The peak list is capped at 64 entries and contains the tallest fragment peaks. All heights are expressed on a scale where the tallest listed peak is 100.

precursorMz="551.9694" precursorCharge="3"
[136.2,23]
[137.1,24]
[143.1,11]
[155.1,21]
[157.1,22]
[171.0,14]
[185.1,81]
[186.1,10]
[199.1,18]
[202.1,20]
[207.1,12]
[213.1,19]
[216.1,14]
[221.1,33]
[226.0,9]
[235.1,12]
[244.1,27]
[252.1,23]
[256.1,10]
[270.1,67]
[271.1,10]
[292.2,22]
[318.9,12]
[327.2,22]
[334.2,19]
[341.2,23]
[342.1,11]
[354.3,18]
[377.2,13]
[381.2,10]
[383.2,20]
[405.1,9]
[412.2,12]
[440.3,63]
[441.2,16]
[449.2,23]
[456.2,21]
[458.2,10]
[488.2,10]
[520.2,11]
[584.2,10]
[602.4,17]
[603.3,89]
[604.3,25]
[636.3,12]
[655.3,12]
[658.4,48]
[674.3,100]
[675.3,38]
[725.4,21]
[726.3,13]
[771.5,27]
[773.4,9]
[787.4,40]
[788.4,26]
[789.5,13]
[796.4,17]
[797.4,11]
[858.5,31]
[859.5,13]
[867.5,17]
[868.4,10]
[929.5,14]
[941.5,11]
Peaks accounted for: y1-H2O 137.1; y1 155.1; a2 185.1; b2 213.1; y2-H2O 252.1; y2 270.1; b3 327.2; y3 383.2; y4 440.3; y4 iso1 441.2; b4 456.2; y5 603.3; y5 iso1 604.3; b6-H2O or b13++ 636.3; y6 674.3; y6 iso1 675.3; b7 725.4; y7 787.4; y7 iso1 788.4; b8 796.4; y8 858.5; y8 iso1 859.5; b9 867.5; b9 iso1 868.4; y9 929.5
Matches:
1) VINEPTAAALAYGLDK[Label:13C(6)15N(2)] (confidence 99%)
Chemical formula: C68[13C]6H120N16[15N]2O24
Calculated monoisotopic mass: 1652.8865 Da
Mass error: -0.1 ppm
Order not shown by the fragments: V1-I2, P5-A7

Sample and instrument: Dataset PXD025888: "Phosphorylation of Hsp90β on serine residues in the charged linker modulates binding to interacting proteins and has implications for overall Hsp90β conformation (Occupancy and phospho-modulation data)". Sampled organism(s): Homo sapiens. The data come from Orbitrap Fusion. The fragment scans are low resolution (about ±0.5 m/z).